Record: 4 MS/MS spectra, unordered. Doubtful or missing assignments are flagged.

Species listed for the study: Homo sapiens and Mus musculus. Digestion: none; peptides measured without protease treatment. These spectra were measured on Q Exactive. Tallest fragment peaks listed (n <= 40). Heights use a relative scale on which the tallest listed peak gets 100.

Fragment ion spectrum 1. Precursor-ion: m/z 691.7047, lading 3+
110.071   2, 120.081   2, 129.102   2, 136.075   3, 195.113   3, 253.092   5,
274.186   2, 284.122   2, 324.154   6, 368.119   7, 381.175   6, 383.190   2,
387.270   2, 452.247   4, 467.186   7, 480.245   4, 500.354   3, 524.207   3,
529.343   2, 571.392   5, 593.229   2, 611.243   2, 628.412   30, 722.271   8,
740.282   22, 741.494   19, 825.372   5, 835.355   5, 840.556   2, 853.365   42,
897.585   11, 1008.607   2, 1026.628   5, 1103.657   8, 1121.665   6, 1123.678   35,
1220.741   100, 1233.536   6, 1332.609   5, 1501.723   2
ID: DHDVGSELPPEGVLGALLRV
Confidence: near certain, 99%
Theoretical neutral mass: 2072.0902 Da
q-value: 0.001
Observed mass: 2072.092 Da
Identified fragments: 110.07 (immonium H), 195.11 (int(PP)), 253.09 (b2), 274.19 (y2), 284.12 (int(PEG)), 324.15 (int(PPE)), 368.12 (b3), 381.18 (int(PPEG)), 383.19 (int(PEGV)), 387.27 (y3), 467.19 (b4), 480.25 (int(PPEGV)), 500.35 (y4), 524.21 (b5), 571.39 (y5), 593.23 (b6-H2O), 611.24 (b6), 628.41 (y6), 722.27 (b7-H2O), 740.28 (b7), 741.49 (y7), 825.37 (a8), 835.36 (b8-H2O), 840.56 (y8), 853.37 (b8), 897.59 (y9), 1008.61 (y10-H2O), 1026.63 (y10), 1123.68 (y11), 1220.74 (y12), 1233.54 (b12), 1332.61 (b13)

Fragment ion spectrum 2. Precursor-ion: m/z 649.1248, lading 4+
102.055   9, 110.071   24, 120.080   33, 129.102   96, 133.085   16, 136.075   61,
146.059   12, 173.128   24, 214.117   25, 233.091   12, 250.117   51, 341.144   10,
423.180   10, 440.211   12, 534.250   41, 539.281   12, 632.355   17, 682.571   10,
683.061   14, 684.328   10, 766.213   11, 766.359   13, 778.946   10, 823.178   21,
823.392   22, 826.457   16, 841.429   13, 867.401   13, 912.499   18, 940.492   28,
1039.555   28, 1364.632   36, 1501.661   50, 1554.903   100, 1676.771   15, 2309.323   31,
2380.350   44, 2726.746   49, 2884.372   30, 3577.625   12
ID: GGVASGFKHVVPNEVVVQRLFQVK-(amid)
Confidence: toss-up, 60%
Other possibilities: other (toss-up, 40%)
Observed mass: 2592.470 Da
Identified fragments: 102.06 (immonium E), 110.07 (immonium H), 120.08 (immonium F), 129.10 (y1-NH3), 214.12 (b3), 341.14 (int(PNE)), 440.21 (int(VPNE)), 539.28 (int(PNEVV)), 841.43 (b9), 912.50 (a10), 940.49 (b10), 1039.56 (b11), 1554.90 (y13), 2309.32 (y20), 2380.35 (y21)

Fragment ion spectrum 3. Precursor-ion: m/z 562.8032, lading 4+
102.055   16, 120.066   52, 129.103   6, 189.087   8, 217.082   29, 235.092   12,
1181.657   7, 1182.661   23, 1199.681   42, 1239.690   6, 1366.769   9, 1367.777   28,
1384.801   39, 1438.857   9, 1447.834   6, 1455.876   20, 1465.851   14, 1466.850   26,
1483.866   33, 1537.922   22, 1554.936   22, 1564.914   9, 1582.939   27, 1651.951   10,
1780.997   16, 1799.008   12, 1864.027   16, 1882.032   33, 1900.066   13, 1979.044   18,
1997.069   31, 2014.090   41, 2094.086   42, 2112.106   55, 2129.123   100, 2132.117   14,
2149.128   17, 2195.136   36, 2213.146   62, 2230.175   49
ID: QKTTTRRIVDGKVVSETNDT
Confidence: very likely, 90%
Theoretical neutral mass: 2247.1819 Da
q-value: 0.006
Observed mass: 2247.184 Da
Identified fragments: 102.06 (y1-H2O), 120.07 (y1), 217.08 (y2-H2O), 235.09 (y2), 1182.66 (b10-NH3), 1199.68 (b10), 1239.69 (b11-NH3), 1367.78 (b12-NH3), 1384.80 (b12), 1455.88 (a13), 1465.85 (b13-H2O), 1466.85 (b13-NH3), 1483.87 (b13), 1554.94 (a14), 1564.91 (b14-H2O), 1582.94 (b14), 1651.95 (b15-H2O), 1781.00 (b16-H2O), 1799.01 (b16), 1882.03 (b17-H2O), 1900.07 (b17), 1997.07 (b18-NH3), 2014.09 (b18), 2112.11 (b19-NH3), 2129.12 (b19)

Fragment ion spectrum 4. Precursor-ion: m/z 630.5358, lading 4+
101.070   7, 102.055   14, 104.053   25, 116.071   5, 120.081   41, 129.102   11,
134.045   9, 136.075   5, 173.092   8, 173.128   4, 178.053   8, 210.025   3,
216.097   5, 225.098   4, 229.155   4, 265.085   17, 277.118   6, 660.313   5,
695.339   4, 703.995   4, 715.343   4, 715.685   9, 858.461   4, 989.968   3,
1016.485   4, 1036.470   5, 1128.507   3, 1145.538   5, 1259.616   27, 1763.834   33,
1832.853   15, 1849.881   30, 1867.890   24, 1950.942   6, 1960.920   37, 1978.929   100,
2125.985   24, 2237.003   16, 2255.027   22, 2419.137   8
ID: SHLRNSPEDKRAGGEESQFEMD
Confidence: very likely, 90%
Theoretical neutral mass: 2518.1143 Da
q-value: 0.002
Observed mass: 2518.114 Da
Identified fragments: 101.07 (immonium Q), 102.06 (immonium E), 104.05 (immonium M), 120.08 (immonium F), 134.05 (y1), 216.10 (int(SQ)), 225.10 (b2), 265.09 (y2), 277.12 (int(FE)), 660.31 (b18^3), 989.97 (b18^2), 1036.47 (b9), 1763.83 (b16), 1832.85 (b17-H2O), 1950.94 (a18), 1960.92 (b18-H2O), 1978.93 (b18), 2125.99 (b19), 2237.00 (b20-H2O), 2255.03 (b20)